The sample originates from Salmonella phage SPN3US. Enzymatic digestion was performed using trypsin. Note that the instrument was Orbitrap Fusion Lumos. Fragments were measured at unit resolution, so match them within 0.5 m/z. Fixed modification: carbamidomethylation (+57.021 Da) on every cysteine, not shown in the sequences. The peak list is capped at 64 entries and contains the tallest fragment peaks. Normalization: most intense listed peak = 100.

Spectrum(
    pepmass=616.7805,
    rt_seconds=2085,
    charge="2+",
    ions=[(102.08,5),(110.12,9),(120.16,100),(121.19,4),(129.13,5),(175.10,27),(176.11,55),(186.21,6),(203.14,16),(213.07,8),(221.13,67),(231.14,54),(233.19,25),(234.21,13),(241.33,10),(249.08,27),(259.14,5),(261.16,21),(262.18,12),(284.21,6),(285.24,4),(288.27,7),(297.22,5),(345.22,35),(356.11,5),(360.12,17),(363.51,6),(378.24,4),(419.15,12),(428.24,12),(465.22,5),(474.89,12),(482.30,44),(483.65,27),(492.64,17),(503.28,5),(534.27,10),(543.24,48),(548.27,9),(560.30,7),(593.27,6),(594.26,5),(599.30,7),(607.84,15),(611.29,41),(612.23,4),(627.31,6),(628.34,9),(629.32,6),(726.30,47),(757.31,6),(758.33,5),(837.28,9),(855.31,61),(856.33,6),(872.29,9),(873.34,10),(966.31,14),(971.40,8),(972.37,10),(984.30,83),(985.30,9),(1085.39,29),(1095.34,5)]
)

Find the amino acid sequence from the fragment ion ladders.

The precursor is at m/z 616.7805, its charge is 2+, and its neutral mass is 1231.546 Da.

In the y series, reading runs from the C-terminus and begins at water plus a proton (19.018):
y1 175.10: +156.08 = R
y2 288.27: +113.17 = L/I
y3 345.22: +56.95 = G
y4 482.30: +137.08 = H
y5 611.29: +128.99 = E
y6 726.30: +115.01 = D
y7 855.31: +129.01 = E
y8 984.30: +128.99 = E
y9 1085.39: +101.09 = T
Last y -> MH+ (whole peptide): 147.16 = F

b series, read from the N-terminus, starting from a proton (1.007):
b2 249.08: +248.07 = perhaps F + T, or M(+15.99) + T (order unknown)
b3 378.24: +129.16 = E

The spectrum is assigned to FTEEDEHGLR, calculated mass 1231.547 Da. The mass differences alone cannot distinguish L from I.

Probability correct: 0.99
Marked peaks: 175.10 -> y1, 288.27 -> y2, 345.22 -> y3, 482.30 -> y4, 611.29 -> y5, 726.30 -> y6, 855.31 -> y7, 428.24 -> y7 2+, 984.30 -> y8, 492.64 -> y8 2+, 1085.39 -> y9, 543.24 -> y9 2+, 249.08 -> b2, 378.24 -> b3, 465.22 -> y4-NH3, 593.27 -> y5-H2O, 297.22 -> y5-H2O 2+, 837.28 -> y7-H2O, 419.15 -> y7-H2O 2+, 966.31 -> y8-H2O, 483.65 -> y8-H2O 2+, 534.27 -> y9-H2O 2+, 231.14 -> b2-H2O, 360.12 -> b3-H2O, 221.13 -> a2, 607.84 -> precursor-H2O 2+, 110.12 -> immonium H, 612.23 -> y5 13C, 856.33 -> y7 13C, 985.30 -> y8 13C